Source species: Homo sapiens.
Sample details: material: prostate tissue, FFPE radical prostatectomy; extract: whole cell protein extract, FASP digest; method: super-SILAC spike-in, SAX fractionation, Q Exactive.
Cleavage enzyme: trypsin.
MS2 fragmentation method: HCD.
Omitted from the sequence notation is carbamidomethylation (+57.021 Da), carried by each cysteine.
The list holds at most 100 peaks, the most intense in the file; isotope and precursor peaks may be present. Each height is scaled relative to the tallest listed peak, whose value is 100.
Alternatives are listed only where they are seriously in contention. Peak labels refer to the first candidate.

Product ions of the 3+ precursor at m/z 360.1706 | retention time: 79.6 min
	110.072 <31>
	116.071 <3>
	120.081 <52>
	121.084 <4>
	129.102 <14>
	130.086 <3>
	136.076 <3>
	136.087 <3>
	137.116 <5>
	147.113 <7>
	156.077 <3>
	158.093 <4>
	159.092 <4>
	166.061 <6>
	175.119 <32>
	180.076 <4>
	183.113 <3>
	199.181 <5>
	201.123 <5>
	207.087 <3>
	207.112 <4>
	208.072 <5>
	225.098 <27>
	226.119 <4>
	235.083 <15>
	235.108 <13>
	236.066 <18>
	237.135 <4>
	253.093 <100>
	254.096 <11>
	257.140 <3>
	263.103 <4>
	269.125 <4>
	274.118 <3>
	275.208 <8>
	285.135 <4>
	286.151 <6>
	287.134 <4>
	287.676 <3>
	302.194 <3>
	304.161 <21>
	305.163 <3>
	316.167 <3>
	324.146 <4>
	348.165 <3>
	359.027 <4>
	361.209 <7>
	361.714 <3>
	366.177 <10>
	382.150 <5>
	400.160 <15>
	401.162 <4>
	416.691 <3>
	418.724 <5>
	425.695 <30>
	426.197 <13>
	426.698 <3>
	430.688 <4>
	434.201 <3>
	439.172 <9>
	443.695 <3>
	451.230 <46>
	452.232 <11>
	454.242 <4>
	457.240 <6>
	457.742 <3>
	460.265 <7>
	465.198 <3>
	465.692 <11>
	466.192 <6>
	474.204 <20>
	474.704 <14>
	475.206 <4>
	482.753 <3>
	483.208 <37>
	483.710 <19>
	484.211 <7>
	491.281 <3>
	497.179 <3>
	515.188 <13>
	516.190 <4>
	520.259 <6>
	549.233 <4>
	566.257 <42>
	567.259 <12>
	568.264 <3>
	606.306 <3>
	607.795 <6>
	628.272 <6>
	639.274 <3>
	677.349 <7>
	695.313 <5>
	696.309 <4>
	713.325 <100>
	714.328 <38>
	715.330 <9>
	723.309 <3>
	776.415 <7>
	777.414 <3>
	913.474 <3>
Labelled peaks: imm(H) at 110.072, imm(F) at 120.081, imm(F) 13C at 121.084, y1-NH3 at 158.093, y1 at 175.119, a2 at 201.123, int(DH-CO) at 225.098, y3 2+ at 226.119, int(FN[Deamidated]-CO) at 235.108, int(DH) at 253.093, int(DH) 13C at 254.096, int(HF-CO) at 257.140, int(FN[Deamidated]) at 263.103, int(HF) at 285.135, y2-H2O at 286.151, y2-NH3 at 287.134, y2 at 304.161, y2 13C at 305.163, b3-H2O at 348.165, b3 at 366.177, int(DHF) at 400.160, int(DHF) 13C at 401.162, y6-H2O 2+ at 416.691, y6 2+ at 425.695, y6 2+ 13C at 426.197, y6 2+ 13C2 at 426.698, y3-NH3 at 434.201, y3 at 451.230, y3 13C at 452.232, y7-H2O 2+ at 474.204, y7-H2O 2+ 13C at 474.704, y7-H2O 2+ 13C2 at 475.206, y7 2+ at 483.208, y7 2+ 13C at 483.710, y7 2+ 13C2 at 484.211, int(DHFN[Deamidated]) at 515.188, int(DHFN[Deamidated]) 13C at 516.190, y4-NH3 at 549.233, y4 at 566.257, y4 13C at 567.259, y4 13C2 at 568.264, b5 at 628.272, y5-H2O at 695.313, y5 at 713.325, y5 13C at 714.328, y5 13C2 at 715.330
Best match: LDHFN[Deamidated]FER, 0.99
Elemental formula: C49H67N13O15
Monoisotopic mass: 1077.4880 Da
Intensity explained: 75%
Cleavages seen: 7 of 7
Taxon: Homo sapiens
Order not fixed by the main ion series: none